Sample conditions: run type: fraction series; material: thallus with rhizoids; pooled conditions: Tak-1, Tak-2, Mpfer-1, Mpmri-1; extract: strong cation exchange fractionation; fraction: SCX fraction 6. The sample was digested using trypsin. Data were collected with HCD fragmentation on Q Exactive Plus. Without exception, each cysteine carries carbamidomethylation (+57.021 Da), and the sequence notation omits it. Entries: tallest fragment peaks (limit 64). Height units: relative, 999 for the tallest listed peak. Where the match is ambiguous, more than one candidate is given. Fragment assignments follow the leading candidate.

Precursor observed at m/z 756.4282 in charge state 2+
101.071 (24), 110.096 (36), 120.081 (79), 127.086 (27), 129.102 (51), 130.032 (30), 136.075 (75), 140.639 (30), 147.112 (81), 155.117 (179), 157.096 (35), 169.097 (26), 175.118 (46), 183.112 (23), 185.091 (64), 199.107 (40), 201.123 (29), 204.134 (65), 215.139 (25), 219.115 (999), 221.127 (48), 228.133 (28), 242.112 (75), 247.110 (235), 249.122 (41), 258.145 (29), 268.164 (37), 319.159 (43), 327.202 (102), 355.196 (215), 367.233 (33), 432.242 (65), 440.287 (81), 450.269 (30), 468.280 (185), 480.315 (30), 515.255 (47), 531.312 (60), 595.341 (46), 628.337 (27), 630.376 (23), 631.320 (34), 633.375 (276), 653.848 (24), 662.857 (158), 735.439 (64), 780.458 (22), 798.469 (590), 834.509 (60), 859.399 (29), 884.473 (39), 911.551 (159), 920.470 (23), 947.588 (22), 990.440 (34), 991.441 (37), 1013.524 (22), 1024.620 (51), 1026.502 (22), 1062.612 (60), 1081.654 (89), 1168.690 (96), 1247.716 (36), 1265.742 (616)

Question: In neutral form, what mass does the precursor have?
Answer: Using (m/z − 1.00728) × 2, the mass is 1510.842 Da.

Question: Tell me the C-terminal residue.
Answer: Lysine, symbol K.

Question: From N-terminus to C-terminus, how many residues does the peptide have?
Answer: It has 15 residues.

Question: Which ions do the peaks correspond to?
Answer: 147.112 -> y1, 204.134 -> y2, 319.159 -> y3, 432.242 -> y4, 531.312 -> y5, 630.376 -> y6, 798.469 -> y8, 911.551 -> y9, 1081.654 -> y11, 1168.690 -> y12, 1265.742 -> y13, 633.375 -> y13(2+), 247.110 -> b2, 129.102 -> y1-H2O, 780.458 -> y8-H2O, 183.112 -> b2-CH4SO, 219.115 -> a2, 157.096 -> internal PS-CO, 169.097 -> internal PA, 185.091 -> internal PS, 242.112 -> internal PSG, 258.145 -> internal SGL, 268.164 -> internal PAV, 355.196 -> internal PSGL, 367.233 -> internal PAVV, 468.280 -> internal PSGLL, 480.315 -> internal PAVVL, 595.341 -> internal PAVVLD

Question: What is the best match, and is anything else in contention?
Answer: M(+15.99)VPSGLLPAVVLDGK
Confidence in the match: confident, 99%

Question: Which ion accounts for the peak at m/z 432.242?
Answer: You are looking at y4 at m/z 432.242, which corresponds to the last 4 residues (LDGK), charge 1+.

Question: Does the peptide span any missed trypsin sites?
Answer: No, none.